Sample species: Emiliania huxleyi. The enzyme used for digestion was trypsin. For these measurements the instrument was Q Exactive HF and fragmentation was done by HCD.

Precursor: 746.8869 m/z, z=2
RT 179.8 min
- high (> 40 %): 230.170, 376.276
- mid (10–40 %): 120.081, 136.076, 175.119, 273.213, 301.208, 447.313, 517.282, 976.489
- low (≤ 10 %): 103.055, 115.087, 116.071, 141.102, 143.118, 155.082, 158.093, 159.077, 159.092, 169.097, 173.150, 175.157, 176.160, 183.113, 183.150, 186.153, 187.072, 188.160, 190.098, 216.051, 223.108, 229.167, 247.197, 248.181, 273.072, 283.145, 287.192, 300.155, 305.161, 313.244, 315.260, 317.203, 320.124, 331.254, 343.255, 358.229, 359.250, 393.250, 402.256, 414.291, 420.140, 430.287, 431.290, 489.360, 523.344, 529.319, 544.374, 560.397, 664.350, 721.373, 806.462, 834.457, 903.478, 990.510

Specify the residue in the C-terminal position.
Arginine [R].

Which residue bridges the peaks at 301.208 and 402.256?
The gap amounts to 101.048; the matching residue is threonine (T) at residue mass 101.048.

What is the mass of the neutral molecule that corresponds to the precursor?
With 1.00728 as the proton mass, (m/z − 1.00728) × 2 = 1491.759 Da.

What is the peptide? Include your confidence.
(+229.16)-ATDFGLSSYFR
Match probability: 99%

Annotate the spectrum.
ion	m/z
Imm-F	120.081
Imm-Y	136.076
y1-NH3	158.093
y1	175.119
cleaved tag	230.170
a1	273.213
b1	301.208
y2-NH3	305.161
DFG internal	320.124
b2	402.256
b3	517.282
b4	664.350
b5	721.373
a6	806.462
b6	834.457
b7-H2O	903.478
y8	976.489
b8-H2O	990.510

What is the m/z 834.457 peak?
At m/z 834.457: b6, corresponding to the first 6 residues (ATDFGL), charge 1+.

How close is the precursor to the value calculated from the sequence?
Calculation gives m/z 746.8853, hence an error of +2.1 ppm.

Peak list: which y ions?
y1 and y8.

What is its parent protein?
Calcium-dependent protein kinase (EMIHUDRAFT_421494, R1ET37), residues 181 to 191.